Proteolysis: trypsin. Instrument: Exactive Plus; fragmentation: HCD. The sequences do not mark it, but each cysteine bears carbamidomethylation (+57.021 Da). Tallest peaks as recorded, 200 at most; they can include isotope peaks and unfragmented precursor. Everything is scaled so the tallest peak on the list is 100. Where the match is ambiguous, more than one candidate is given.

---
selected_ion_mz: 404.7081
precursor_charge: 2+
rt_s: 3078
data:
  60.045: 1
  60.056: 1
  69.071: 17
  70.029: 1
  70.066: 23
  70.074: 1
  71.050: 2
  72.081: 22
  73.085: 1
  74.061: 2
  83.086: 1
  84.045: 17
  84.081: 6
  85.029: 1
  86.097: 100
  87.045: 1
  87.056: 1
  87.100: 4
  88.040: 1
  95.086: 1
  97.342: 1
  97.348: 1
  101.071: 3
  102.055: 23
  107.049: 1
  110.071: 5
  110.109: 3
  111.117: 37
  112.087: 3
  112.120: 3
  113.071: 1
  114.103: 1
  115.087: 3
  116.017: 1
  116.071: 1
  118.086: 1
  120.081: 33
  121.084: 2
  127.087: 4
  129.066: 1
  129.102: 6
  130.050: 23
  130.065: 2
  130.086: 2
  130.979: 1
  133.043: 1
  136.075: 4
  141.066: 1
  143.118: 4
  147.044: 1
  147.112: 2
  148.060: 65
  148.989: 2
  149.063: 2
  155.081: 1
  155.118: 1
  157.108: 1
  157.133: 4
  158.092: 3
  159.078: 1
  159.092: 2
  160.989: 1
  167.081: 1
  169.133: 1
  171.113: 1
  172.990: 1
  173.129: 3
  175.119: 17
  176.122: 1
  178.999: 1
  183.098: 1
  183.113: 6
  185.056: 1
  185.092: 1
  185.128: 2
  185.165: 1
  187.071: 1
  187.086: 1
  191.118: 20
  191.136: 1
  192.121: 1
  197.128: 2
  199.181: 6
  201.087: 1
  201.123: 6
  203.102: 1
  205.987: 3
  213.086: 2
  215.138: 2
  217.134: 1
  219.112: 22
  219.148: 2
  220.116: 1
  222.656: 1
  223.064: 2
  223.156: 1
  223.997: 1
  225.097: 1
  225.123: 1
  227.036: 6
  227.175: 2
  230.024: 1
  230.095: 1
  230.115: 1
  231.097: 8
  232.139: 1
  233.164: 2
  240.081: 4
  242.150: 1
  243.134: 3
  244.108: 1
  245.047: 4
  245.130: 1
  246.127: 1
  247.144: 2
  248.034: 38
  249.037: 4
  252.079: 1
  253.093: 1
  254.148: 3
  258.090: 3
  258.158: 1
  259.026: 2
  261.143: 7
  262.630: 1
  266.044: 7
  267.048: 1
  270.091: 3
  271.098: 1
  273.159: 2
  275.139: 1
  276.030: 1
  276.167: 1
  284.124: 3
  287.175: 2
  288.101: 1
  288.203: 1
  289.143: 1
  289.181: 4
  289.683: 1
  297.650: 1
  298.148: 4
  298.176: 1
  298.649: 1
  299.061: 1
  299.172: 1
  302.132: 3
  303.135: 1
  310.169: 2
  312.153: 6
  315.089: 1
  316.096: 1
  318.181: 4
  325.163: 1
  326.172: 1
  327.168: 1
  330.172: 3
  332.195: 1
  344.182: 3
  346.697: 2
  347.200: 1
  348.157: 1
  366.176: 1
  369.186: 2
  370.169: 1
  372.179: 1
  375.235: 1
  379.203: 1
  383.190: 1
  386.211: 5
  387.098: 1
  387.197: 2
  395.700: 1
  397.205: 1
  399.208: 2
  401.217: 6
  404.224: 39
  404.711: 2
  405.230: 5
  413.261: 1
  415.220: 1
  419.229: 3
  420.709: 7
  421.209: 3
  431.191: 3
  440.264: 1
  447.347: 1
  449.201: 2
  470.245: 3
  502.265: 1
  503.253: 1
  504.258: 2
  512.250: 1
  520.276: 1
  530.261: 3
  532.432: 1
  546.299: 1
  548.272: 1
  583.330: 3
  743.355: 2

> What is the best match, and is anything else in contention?
AFVTELE, 99%

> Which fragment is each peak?
- 86.097: imm. L/I
- 148.060: y1
- 120.081: imm. F
- 130.050: y1-H2O
- 102.055: imm. E
- 219.112: b2
- 72.081: imm. V
- 191.118: a2
- 84.045: imm. E-H2O
- 231.097: int. TE
- 261.143: y2
- 201.123: int. VT
- 183.113: int. VT-H2O
- 401.217: b4-H2O
- 318.181: b3
- 87.100: imm. L/I isotope
- 344.182: int. TEL
- 173.129: int. VT-CO
- 530.261: b5-H2O
- 419.229: b4
- 243.134: y2-H2O
- 74.061: imm. T
- 213.086: int. TE-H2O
- 219.148: int. FV-CO
- 121.084: imm. F isotope
- 149.063: y1 isotope
- 247.144: int. FV
- 203.102: int. TE-CO
- 220.116: b2 isotope
- 372.179: y3-H2O
- 326.172: int. TEL-H2O
- 548.272: b5
- 192.121: a2 isotope
- 73.085: imm. V isotope
- 520.276: a5
- 395.700: precursor-H2O^2

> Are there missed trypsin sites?
No missed sites.